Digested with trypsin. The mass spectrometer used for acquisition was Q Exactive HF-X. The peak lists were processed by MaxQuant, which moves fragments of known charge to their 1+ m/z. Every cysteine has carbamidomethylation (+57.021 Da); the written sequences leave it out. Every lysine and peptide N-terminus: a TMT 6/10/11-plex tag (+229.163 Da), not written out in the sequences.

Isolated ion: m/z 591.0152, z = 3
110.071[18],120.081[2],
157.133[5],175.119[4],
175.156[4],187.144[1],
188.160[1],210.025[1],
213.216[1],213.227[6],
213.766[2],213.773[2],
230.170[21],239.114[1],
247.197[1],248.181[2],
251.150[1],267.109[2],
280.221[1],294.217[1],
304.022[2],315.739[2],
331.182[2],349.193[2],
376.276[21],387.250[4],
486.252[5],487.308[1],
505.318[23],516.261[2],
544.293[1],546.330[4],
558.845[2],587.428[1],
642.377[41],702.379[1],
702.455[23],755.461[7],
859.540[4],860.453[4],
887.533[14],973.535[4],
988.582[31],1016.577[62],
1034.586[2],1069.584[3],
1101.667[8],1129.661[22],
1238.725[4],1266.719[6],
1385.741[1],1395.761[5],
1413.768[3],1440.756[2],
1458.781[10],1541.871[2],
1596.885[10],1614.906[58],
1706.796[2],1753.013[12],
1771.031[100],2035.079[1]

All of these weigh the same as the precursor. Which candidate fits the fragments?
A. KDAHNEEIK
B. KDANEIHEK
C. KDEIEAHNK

Candidate B, KDANEIHEK. Number of matched b and y ions: 7 for A, 14 for B and 6 for C.

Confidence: 0.99
Interpreted peaks: 1771.031 [precursor]; 1016.577 [b5]; 642.377 [y3]; 988.582 [a5]; 505.318 [y2]; 702.455 [b2]; 1129.661 [b6]; 376.276 [y1]; 230.170 [intact tag]; 110.071 [immonium H]; 887.533 [b4]; 1101.667 [a6]; 755.461 [y4]; 1266.719 [b7]; 1395.761 [b8]; 387.250 [b3++]; 859.540 [a4]; 1238.725 [a7]; 1069.584 [y7]; 267.109 [internal HE]; 487.308 [y2-H2O]; 251.150 [internal IH]; 239.114 [internal HE-CO]; 294.217 [b1++]; 587.428 [b1]